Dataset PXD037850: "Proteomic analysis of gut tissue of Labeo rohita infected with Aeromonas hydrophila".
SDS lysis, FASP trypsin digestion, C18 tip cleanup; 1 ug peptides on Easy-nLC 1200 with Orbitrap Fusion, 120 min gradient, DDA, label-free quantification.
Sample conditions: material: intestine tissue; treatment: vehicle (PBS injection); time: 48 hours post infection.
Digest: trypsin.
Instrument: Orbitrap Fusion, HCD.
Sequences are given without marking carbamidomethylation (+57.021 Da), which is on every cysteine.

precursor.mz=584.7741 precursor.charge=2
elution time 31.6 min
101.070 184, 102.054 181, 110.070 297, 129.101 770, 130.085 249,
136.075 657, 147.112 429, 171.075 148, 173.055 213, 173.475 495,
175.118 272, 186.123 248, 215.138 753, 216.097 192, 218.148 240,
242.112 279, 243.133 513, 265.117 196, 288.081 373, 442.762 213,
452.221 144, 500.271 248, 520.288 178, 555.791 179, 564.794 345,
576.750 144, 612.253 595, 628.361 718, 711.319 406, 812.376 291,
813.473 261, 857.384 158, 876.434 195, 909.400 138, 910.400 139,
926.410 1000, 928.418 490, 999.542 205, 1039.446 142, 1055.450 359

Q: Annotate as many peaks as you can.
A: 175.118 = y1 +R | 452.221 = y3 +YN | 612.253 = y4 +C | 711.319 = y5 +V | 926.410 = y7 +NT | 1055.450 = y8 +E | 243.133 = b2 +IE | 215.138 = a2 | 102.054 = imm. E | 136.075 = imm. Y

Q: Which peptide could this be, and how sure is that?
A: IENTVCYNR [high]

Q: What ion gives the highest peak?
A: Peak at m/z 926.410, assigned y7: the last 7 residues (NTVCYNR), charge 1+.

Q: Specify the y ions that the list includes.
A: y1, y3, y4, y5, y7 and y8.

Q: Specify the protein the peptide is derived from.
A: Villin-1 (ROHU_036546, A0A498N8P2), residues 503 to 511 (shared; other genes: 1).